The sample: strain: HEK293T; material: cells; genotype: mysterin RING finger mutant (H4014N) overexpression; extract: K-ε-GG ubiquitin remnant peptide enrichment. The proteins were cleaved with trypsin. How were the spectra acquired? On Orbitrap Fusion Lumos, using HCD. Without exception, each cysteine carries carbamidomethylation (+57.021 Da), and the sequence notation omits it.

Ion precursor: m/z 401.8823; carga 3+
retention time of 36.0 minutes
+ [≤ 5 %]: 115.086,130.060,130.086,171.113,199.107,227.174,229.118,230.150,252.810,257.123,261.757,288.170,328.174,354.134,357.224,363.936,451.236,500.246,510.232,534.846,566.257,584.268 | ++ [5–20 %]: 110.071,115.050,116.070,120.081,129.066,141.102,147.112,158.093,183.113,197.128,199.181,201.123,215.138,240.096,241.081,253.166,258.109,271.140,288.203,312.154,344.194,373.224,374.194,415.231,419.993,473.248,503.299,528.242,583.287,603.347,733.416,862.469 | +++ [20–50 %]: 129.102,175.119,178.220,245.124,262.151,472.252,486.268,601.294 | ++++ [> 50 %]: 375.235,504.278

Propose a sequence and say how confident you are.
TK[GG]QEVEISR, probability 0.99

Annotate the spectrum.
158.093 = y1-NH3+ | 175.119 = y1+ | 183.113 = internal IS-H2O | 201.123 = internal IS | 229.118 = internal EV | 240.096 = internal QE-H2O | 245.124 = y2-NH3+ | 258.109 = internal QE | 262.151 = y2+ | 344.194 = b2+ | 357.224 = y3-H2O+ | 375.235 = y3+ | 472.252 = b3+ | 486.268 = y4-H2O+ | 500.246 = internal K[GG]QE | 504.278 = y4+ | 583.287 = b4-H2O+ | 584.268 = b4-NH3+ | 601.294 = b4+ | 603.347 = y5+

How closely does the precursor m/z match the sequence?
Theoretical m/z 401.8824; mass error -0.4 ppm.

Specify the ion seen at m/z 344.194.
m/z 344.194 is b2+: the first 2 residues (TK), charge 1+.